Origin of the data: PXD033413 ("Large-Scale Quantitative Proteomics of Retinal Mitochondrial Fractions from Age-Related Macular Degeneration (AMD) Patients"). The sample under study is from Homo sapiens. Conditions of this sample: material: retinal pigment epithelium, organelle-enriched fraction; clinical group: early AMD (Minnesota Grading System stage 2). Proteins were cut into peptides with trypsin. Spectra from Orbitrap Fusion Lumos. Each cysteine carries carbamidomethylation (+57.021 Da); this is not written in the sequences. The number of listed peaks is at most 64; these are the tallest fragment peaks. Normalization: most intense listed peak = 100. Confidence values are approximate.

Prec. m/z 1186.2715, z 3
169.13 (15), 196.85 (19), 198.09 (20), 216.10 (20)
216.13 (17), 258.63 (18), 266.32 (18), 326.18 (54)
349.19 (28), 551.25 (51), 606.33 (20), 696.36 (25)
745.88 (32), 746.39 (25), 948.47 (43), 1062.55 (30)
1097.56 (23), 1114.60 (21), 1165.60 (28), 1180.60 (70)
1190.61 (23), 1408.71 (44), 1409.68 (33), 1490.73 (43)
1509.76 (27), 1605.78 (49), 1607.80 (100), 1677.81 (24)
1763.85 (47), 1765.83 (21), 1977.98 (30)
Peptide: QSKPVTTPEEIAQVATISAN[Deamidated]GDKEIGNIISDAMK
Certainty: 90%
Alternatives: none close
Formula: C151H254N40O56S
Cleavages seen: 11 of 33
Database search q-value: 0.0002
Protein: 60 kDa heat shock protein, mitochondrial (HSPD1, P10809)
Position in protein: 158-191
Species: Homo sapiens
Order not shown by the fragments: Q1-S2, K3-E10, I11-A15, T16-I17, S18-A19, D22-K23, E24-I25, G26-I29, S30-D31, A32-K34
Explained peaks:
198.09 b2-H2O
216.10 b2
216.13 internal SK
326.18 b3-H2O
349.19 y3
551.25 y5
696.36 b13-H2O^2+
745.88 y14^2+
746.39 b14-NH3^2+
948.47 y9
1062.55 b21^2+
1097.56 b10
1165.60 y23-NH3^2+
1180.60 precursor-NH3^3+
1190.61 y11
1490.73 y14
1605.78 y15
1763.85 y17
1977.98 y19